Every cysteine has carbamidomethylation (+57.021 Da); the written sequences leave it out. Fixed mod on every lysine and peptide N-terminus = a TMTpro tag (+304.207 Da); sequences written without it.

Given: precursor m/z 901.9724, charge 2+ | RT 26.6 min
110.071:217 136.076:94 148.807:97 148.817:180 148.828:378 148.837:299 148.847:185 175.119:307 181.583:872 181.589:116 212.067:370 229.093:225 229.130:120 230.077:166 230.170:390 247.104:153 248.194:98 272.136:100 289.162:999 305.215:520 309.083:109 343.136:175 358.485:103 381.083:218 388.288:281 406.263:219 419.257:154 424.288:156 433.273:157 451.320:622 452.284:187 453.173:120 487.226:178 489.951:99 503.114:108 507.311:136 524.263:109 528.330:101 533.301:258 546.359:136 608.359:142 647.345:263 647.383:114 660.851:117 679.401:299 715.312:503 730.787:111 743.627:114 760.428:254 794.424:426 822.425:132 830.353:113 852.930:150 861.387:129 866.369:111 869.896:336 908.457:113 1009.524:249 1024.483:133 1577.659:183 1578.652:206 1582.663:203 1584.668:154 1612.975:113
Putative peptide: TTTAN[Deamidated]NTDNNK
ID confidence: probable, 85%
Also possible: TTTANN[Deamidated]TDNNK, unlikely, 15%
The doubt is over which residue is modified.
Precursor error: -0.0 ppm | Matched intensity: 18% | Backbone bonds with an ion: 7 of 10 | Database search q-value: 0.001 | From protein: 26S proteasome regulatory subunit RPN1, putative (PF3D7_0205900, O96153) | Residues: 642-652 | Measured neutral mass: 1801.930 Da | Residues whose order the peaks leave open: N6-T7, D8-N10
Fragment matches for the leading candidate: tag ion at 305.215, b1 at 406.263, y1 at 451.320, b2 at 507.311, b3 at 608.359, b4 at 679.401, b5 at 794.424, b7 at 1009.524

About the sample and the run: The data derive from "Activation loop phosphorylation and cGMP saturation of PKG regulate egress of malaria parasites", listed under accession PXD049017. Source species: Plasmodium falciparum 3D7. Saponin-lysed schizonts, urea extraction, LysC/trypsin digestion, TMTpro 18-plex labelling, SMOAC (TiO2 and Fe-NTA) phosphopeptide enrichment, high-pH reversed-phase fractionation; nanoLC on 50 cm EASY-Spray column, Orbitrap DDA with HCD MS2 and SPS MS3. Sample details: strain: 3D7; material: schizonts; treatment: compound 2 for 2 h then washout for 15 min; extract: phosphopeptides (SMOAC TiO2 and Fe-NTA), high pH reversed-phase fraction; tmt mix: PKG-GFP control, pkg T695A and pkg T695E lines (rapamycin treated), 3 biological x 2 technical replicates; fraction: 4. Digestion enzyme: trypsin. Which instrument and fragmentation? Orbitrap Eclipse and HCD.